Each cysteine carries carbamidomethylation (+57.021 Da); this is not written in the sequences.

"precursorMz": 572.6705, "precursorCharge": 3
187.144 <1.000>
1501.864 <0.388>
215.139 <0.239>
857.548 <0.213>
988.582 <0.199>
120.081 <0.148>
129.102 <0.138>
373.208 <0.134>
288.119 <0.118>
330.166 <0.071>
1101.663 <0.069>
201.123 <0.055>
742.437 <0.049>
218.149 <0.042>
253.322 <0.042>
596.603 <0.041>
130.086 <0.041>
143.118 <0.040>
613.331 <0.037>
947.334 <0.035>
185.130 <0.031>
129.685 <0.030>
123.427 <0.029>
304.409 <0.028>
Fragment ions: 218.149: y2, 857.548: y8, 988.582: y9, 1101.663: y10, 1501.864: y14, 215.139: b2, 129.102: y1-H2O, 130.086: y1-NH3, 201.123: y2-NH3, 742.437: y14-H2O++, 187.144: a2, 288.119: internal ATD, 330.166: internal TDI
Top hit: TLATDILMGLLKEVAK (prob. 0.90)
Elemental formula: C77H138N18O23S | Precursor mass error: -0.4 ppm | Share of listed intensity explained: 81% | Cleavages seen: 5 of 15 | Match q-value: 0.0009 | Precursor neutral mass: 1714.990 Da

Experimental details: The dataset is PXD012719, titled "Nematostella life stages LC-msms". The sample was prepared from Nematostella vectensis. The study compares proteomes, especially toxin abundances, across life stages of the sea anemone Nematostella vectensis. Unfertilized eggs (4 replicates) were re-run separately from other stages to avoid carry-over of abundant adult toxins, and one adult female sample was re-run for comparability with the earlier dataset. Enzyme used for proteolysis: trypsin. The instrument used was Q Exactive. These are deconvoluted peaks, so an ion of higher charge, the precursor included, can appear at its 1+ m/z.